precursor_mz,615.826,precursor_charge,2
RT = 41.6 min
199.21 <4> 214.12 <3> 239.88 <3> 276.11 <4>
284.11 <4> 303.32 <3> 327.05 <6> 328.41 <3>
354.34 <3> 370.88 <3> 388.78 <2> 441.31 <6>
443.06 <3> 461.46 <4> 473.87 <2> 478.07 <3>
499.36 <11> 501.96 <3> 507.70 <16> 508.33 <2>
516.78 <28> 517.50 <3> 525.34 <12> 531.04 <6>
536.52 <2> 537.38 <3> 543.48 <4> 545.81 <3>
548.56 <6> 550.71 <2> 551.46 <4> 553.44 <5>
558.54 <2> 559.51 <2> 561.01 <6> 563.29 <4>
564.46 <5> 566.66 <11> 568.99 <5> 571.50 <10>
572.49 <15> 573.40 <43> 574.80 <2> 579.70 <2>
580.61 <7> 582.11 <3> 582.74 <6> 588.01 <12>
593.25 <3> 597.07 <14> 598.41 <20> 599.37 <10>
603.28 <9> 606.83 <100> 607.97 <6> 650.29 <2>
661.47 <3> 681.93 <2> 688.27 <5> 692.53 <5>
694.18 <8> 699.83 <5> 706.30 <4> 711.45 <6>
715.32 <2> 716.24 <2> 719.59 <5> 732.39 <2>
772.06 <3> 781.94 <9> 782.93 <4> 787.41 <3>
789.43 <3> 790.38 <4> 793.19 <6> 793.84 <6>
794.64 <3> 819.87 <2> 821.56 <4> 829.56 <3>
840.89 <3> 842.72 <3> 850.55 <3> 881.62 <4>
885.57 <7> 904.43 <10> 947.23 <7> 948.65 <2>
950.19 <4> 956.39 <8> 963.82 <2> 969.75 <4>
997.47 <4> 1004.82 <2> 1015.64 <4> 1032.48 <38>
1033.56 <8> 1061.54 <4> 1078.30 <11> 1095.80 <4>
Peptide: VVQDTYQIMK(+6.02) (confidence 0.99)
Chemical formula: C48[13C]6H89N13O17S
Theoretical neutral mass: 1229.6421 Da
Share of listed intensity explained: 35%
Cleavages seen: 6 of 9
Source protein: Hepatocyte growth factor-regulated tyrosine kinase substrate (Hgs, Q99LI8)
Species: Mus musculus
Measured neutral mass: 1229.637 Da
Fragment annotation: 284.11 (y2) | 525.34 (y4) | 789.43 (y6) | 904.43 (y7) | 1032.48 (y8) | 516.78 (y8^2) | 566.66 (y9^2) | 199.21 (b2) | 706.30 (b6) | 507.70 (y8-18^2) | 1061.54 (b9-17) | 606.83 (prec-18^2) | 1033.56 (y8 iso1)

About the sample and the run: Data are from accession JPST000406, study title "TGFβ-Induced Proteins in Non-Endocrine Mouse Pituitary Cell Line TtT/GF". The sample was obtained from Mus musculus. Experimental condition: strain: TtT/GF; material: cultured cells; silac mix: vehicle (light) and TGFβ (heavy); fraction: fraction 13. Peptides were produced with trypsin as the protease. Mass spectrometer used: LTQ Orbitrap. MS2 resolution: low (0.5 m/z tolerance).